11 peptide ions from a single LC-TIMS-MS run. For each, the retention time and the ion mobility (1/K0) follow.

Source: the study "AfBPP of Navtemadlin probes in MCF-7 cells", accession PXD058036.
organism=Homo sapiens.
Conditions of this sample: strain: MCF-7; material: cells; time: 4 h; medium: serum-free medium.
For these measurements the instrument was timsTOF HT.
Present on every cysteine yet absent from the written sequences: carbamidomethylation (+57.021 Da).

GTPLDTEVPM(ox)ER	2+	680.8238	7.9	0.929
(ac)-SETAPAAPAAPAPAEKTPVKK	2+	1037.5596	6.2	1.198
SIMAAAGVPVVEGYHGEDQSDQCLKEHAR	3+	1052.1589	9.5	1.150
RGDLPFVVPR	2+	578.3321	9.6	0.905
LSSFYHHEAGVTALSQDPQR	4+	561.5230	8.5	0.862
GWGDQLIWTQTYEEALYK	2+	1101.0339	19.4	1.186
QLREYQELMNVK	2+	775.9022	9.5	1.070
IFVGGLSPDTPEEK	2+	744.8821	11.3	1.029
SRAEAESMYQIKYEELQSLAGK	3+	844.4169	13.2	0.937
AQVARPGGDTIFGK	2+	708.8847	7.7	0.973
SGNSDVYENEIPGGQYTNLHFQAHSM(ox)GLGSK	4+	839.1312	11.9	1.015